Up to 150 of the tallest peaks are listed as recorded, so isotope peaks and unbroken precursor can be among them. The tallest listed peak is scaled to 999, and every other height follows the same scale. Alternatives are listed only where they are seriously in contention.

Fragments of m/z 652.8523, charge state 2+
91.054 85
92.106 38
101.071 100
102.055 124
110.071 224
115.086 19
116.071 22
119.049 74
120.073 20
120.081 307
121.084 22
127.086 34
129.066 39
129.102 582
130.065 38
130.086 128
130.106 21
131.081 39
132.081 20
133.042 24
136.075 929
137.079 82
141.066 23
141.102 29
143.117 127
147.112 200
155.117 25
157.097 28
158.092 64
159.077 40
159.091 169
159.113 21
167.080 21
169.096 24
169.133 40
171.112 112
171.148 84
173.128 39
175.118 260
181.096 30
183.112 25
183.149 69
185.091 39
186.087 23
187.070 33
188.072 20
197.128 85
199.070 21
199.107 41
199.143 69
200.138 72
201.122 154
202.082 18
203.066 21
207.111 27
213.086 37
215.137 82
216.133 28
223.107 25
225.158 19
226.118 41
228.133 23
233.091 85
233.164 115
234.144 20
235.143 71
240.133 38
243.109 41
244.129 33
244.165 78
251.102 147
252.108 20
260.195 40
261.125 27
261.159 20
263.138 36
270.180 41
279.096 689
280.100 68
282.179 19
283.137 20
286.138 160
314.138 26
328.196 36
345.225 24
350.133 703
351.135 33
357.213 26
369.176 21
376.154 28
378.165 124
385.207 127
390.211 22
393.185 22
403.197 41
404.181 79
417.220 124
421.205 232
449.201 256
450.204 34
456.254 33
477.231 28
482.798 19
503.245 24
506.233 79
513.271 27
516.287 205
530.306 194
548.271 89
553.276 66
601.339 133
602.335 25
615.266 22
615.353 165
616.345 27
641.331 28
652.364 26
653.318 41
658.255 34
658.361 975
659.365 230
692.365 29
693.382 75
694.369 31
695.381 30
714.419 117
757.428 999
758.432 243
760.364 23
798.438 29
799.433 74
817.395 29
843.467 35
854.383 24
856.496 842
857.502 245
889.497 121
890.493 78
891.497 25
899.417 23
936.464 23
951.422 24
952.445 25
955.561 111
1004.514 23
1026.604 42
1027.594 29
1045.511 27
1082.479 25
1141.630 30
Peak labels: 175.118 is y1 +R, 345.225 is y3 +GL, 530.306 is y6 +GGA, 601.339 is y7 +A, 658.361 is y8 +G, 757.428 is y9 +V, 856.496 is y10 +V, 955.561 is y11 +V, 1026.604 is y12 +A, 1141.630 is y13 +D, 279.096 is b2 +YD, 350.133 is b3 +A, 449.201 is b4 +V, 548.271 is b5 +V, 158.092 is y1-NH3, 328.196 is y3-NH3, 456.254 is y5-NH3, 513.271 is y6-NH3, 641.331 is y8-NH3, 251.102 is a2, 421.205 is a4, 101.071 is internal GA-CO, 129.066 is internal GA, 129.102 is internal VG-CO, 143.117 is internal AV-CO, 157.097 is internal VG, 159.077 is internal DA-CO, 171.112 is internal AV, 171.148 is internal VV-CO, 186.087 is internal GAG, 187.070 is internal DA, 199.143 is internal VV, 228.133 is internal VGA, 243.109 is internal GAGG, 270.180 is internal AVV, 286.138 is internal DAV, 385.207 is internal DAVV, 136.075 is imm. Y, 130.106 is internal VG-CO 13C, 137.079 is imm. Y 13C, 252.108 is a2 13C, 280.100 is b2 13C, 351.135 is b3 13C, 450.204 is b4 13C, 659.365 is y8 13C, 758.432 is y9 13C, 857.502 is y10 13C
Call: YDAVVVGAGGAGLR [0.99]
Chemical formula: C57H93N17O18
Calculated mass: 1303.6884 Da
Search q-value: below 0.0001
Organism: Mytilus edulis
Precursor neutral mass: 1303.690 Da

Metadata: The sample originates from Mytilus edulis. Sample details: material: digestive gland mitochondria; extract: phosphoprotein enrichment; treatment: normoxic control. Protein digestion was performed with trypsin. Mass spectrometer used: Q Exactive.